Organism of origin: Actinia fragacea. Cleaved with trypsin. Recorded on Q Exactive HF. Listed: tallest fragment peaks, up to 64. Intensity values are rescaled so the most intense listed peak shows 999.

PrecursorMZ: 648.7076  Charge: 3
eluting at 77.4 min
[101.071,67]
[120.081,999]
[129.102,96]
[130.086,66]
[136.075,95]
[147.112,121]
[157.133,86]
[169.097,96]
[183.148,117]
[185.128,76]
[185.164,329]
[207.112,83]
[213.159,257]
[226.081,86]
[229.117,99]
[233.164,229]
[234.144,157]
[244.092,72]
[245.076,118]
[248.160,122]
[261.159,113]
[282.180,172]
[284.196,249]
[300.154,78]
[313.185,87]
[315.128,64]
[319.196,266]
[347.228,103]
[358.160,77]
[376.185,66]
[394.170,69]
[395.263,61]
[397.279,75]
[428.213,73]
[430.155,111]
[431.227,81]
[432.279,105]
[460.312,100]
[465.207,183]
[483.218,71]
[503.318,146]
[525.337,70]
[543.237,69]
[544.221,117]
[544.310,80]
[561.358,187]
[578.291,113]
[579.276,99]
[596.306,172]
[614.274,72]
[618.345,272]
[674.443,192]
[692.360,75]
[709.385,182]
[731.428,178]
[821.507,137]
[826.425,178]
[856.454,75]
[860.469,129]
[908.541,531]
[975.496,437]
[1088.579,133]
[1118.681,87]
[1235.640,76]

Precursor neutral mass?
The value is 1943.101 Da, the product of (m/z − 1.00728) and 3.

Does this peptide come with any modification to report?
Negative.

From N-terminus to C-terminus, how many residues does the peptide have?
Length: 18 residues.

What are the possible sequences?
VIAIQADDPISFLTLLSK (confidence 99%)

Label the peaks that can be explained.
147.112 -> y1 | 234.144 -> y2 | 347.228 -> y3 | 460.312 -> y4 | 561.358 -> y5 | 674.443 -> y6 | 821.507 -> y7 | 908.541 -> y8 | 1118.681 -> y10 | 213.159 -> b2 | 284.196 -> b3 | 397.279 -> b4 | 525.337 -> b5 | 826.425 -> b8 | 129.102 -> y1-H2O | 130.086 -> y1-NH3 | 185.164 -> a2 | 157.133 -> int(IA-CO) | 185.128 -> int(IA) | 233.164 -> int(FL-CO) | 261.159 -> int(FL) | 313.185 -> int(AIQ) | 428.213 -> int(IQAD) | 430.155 -> int(QADD) | 101.071 -> Imm-Q | 120.081 -> Imm-F
Probable second peptide in the scan: ENAPAIIFIDEIDAIATK, 3+, precursor 648.68. Ions: 244.092 -> b2 | 248.160 -> y2 | 315.128 -> b3 | 319.196 -> y3 | 432.279 -> y4 | 483.218 -> b5 | 503.318 -> y5 | 596.306 -> b6 | 618.345 -> y6 | 709.385 -> b7 | 731.428 -> y7 | 856.454 -> b8 | 860.469 -> y8 | 975.496 -> y9 | 1088.579 -> y10 | 1235.640 -> y11